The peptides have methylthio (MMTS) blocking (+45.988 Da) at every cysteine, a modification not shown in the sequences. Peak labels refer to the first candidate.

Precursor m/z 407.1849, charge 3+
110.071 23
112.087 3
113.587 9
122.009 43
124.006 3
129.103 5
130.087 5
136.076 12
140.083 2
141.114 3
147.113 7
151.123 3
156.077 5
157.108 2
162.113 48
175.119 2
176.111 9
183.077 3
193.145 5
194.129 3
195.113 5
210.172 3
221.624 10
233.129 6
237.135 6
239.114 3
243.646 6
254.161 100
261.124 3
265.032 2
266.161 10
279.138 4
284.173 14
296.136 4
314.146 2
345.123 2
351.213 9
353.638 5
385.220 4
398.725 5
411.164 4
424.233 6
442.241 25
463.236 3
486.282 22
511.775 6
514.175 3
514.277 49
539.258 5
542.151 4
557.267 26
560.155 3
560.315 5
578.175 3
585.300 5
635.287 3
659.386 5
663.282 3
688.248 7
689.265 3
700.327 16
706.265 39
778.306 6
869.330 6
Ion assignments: 147.113 [y_1 +K], 284.173 [y_2 +H], 385.220 [y_3 +T], 442.241 [y_4 +G], 221.624 [y_4^2+], 557.267 [y_5 +D], 279.138 [y_5^2+], 706.265 [y_6 +C], 353.638 [y_6^2+], 869.330 [y_7 +Y], 254.161 [b_2 +RP], 351.213 [b_3 +P], 176.111 [b_3^2+], 514.277 [b_4 +Y], 663.282 [b_5 +C], 778.306 [b_6 +D], 129.103 [y_1-18], 130.087 [y_1-17], 266.161 [y_2-18], 424.233 [y_4-18], 539.258 [y_5-18], 688.248 [y_6-18], 345.123 [y_6-17^2+], 237.135 [b_2-17], 486.282 [a_4], 195.113 [internal PP], 233.129 [internal PY-28], 239.114 [internal TH], 261.124 [internal PY], 265.032 [internal CD], 296.136 [internal GTH], 411.164 [internal DGTH], 110.071 [Imm-H], 112.087 [Imm-R-17], 136.076 [Imm-Y]
Best candidate: RPPYCDGTHK (confidence 0.99)
Mods: only the fixed ones | Theoretical neutral mass: 1218.5274 Da | Share of listed intensity explained: 69% | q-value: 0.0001 | Observed mass: 1218.533 Da | Order taken from the database: R1-P2

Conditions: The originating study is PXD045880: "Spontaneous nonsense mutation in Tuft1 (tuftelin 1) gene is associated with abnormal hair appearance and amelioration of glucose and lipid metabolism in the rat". The sample was obtained from Rattus norvegicus. Cleavage enzyme: trypsin. The instrument in this experiment was Orbitrap Exploris 480; ions were fragmented by HCD.